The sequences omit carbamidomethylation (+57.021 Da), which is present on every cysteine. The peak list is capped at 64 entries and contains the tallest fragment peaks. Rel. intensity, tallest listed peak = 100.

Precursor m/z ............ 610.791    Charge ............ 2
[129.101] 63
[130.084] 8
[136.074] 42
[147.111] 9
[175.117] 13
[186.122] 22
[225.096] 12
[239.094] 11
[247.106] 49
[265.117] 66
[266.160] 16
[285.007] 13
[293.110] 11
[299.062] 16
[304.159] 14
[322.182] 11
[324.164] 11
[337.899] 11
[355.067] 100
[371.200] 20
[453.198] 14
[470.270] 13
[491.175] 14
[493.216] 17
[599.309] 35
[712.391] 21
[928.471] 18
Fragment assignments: y1 at 147.111; y3 at 371.200; y4 at 470.270; y5 at 599.309; y6 at 712.391; y8 at 928.471; b2 at 293.110; y1-H2O at 129.101; y1-NH3 at 130.084; y2-H2O at 266.160; b4-H2O at 491.175; a2 at 265.117; internal VSH at 324.164; imm(Y) at 136.074
Best candidate: EYTDLEVSHK
Est. probability: 99%
Modifications: none | Chemical formula: C53H81N13O20 | Calculated monoisotopic mass: 1219.5721 Da | Intensity explained: 53% | Source protein: Reticulon-4 (RTN4, Q9NQC3) | Organism: Homo sapiens

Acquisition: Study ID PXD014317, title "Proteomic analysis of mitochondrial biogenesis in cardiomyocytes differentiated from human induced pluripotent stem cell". The study covers Homo sapiens and Mus musculus. Proteolysis was carried out with trypsin. Analysis was carried out on Q Exactive.